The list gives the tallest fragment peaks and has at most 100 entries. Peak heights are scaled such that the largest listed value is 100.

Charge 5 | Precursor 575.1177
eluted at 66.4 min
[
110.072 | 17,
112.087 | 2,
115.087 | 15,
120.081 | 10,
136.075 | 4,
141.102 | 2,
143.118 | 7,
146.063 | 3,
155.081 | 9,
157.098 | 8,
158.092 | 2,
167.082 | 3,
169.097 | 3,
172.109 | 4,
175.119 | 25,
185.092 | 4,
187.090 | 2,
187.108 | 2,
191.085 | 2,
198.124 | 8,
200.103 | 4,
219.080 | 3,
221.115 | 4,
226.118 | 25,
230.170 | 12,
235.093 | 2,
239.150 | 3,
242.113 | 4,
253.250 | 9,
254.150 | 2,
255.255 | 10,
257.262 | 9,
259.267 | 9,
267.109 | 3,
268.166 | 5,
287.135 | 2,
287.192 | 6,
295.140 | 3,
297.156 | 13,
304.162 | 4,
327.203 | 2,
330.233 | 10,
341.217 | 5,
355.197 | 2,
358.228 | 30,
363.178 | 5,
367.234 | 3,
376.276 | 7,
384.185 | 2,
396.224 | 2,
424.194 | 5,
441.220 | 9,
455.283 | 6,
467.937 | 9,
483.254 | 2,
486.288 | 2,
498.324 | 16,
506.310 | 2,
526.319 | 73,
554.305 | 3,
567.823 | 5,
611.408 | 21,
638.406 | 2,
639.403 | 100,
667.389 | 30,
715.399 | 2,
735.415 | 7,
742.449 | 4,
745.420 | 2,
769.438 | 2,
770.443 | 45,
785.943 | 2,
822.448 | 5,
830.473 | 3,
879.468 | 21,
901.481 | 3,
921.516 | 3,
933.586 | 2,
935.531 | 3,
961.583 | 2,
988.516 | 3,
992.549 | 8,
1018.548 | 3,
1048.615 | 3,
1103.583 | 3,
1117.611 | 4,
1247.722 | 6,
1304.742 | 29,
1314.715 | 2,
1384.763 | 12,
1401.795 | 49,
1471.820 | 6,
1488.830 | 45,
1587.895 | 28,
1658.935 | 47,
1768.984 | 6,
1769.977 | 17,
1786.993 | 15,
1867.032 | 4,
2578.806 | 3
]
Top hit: (+229.16)-GAPALMMSPQAVSPGLVRPDLLHER (99%)
Mods: a TMT 6/10/11-plex tag on the N-terminus | Monoisotopic mass: 2870.5462 Da | Intensity explained: 83% | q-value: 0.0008 | Protein: Oil body-associated protein 2A (KIW84_015179, A0A9D5BQ22) | Species: Pisum sativum | Measured neutral mass: 2870.552 Da | Order not fixed by the main ion series: V17-R18, P19-D20
What each peak is:
imm H: 110.072
imm R-NH3: 112.087
AP-CO internal: 141.102
PG internal: 155.081
SP-CO internal: 157.098
y1-NH3: 158.092
SP-H2O internal: 167.082
AP internal: 169.097
QA-CO internal: 172.109
y1: 175.119
SP internal: 185.092
VS internal: 187.108
MS-CO internal: 191.085
PQ-CO internal: 198.124
QA internal: 200.103
MS internal: 219.080
y3++: 221.115
PQ internal: 226.118
intact tag: 230.170
SPG internal: 242.113
HE internal: 267.109
PGL internal: 268.166
y2-NH3: 287.135
b1: 287.192
PQA internal: 297.156
y2: 304.162
a2: 330.233
AVSP internal: 355.197
b2: 358.228
PGLV internal: 367.234
SPQA internal: 384.185
PQAV internal: 396.224
y3-NH3: 424.194
y3: 441.220
b3: 455.283
y12+++: 467.937
PQAVS internal: 483.254
a4: 498.324
b4: 526.319
y4: 554.305
y9++: 567.823
a5: 611.408
b5: 639.403
y5: 667.389
a6: 742.449
b6: 770.443
y14-NH3++: 785.943
y7: 879.468
b7: 901.481
b8: 988.516
y8-NH3: 1018.548
y9-NH3: 1117.611
y10: 1247.722
y11: 1304.742
y12-NH3: 1384.763
y12: 1401.795
y13: 1488.830
y14: 1587.895
y15: 1658.935
y16-H2O: 1768.984
y16-NH3: 1769.977
y16: 1786.993
y17-NH3: 1867.032

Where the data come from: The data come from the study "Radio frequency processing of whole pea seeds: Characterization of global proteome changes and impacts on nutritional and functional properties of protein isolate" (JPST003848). The material is from Lathyrus oleraceus subsp. oleraceus. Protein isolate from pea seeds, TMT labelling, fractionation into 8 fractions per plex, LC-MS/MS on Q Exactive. Sample conditions: material: seed protein isolate. Proteolysis: trypsin. These spectra were measured on Q Exactive.